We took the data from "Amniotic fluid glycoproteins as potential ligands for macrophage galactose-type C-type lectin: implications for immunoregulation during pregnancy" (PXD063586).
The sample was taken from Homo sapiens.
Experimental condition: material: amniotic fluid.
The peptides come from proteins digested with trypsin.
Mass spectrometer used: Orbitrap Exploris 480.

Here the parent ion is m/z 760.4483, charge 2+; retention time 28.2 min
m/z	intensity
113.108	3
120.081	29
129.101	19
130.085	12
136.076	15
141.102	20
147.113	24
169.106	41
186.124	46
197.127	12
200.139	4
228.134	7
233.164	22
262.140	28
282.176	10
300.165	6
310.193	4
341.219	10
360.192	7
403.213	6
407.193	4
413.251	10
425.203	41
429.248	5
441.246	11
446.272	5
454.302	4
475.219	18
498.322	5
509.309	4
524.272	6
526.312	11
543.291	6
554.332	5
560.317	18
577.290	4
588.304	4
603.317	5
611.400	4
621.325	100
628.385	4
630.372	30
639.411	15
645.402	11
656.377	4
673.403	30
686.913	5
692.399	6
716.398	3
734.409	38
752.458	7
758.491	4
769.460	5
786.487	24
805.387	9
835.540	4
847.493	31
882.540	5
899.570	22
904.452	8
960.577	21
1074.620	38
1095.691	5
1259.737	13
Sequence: FLK(cam)NIILPVYDK (highly likely, 90%)
Mods: carbamidomethylation on K3; Formula: C74H118N16O18; Error: +0.7 ppm; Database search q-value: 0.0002; Protein: Apolipoprotein B-100 (APOB, P04114); Protein positions: 3671-3682; Protein's organism: Homo sapiens; Stretches of unproven order: none
Matched peaks: 147.113: y(1); 262.140: y(2); 425.203: y(3); 524.272: y(4); 621.325: y(5); 734.409: y(6); 847.493: y(7); 960.577: y(8); 1074.620: y(9); 1259.737: y(10); 630.372: y(10)^2+; 686.913: y(11)^2+; 446.272: b(3); 560.317: b(4); 673.403: b(5); 786.487: b(6); 899.570: b(7); 1095.691: b(9); 129.101: y(1)-H2O; 130.085: y(1)-NH3; 407.193: y(3)-H2O; 603.317: y(5)-H2O; 716.398: y(6)-H2O; 429.248: b(3)-NH3; 543.291: b(4)-NH3; 656.377: b(5)-NH3; 769.460: b(6)-NH3; 882.540: b(7)-NH3; 233.164: a(2); 758.491: a(6); 197.127: internal PV; 200.139: internal NI-CO; 228.134: internal NI; 300.165: internal K(cam)N; 341.219: internal NII; 360.192: internal PVY; 413.251: internal LK(cam)N; 454.302: internal NIIL; 475.219: internal PVYD; 120.081: imm(F); 136.076: imm(Y)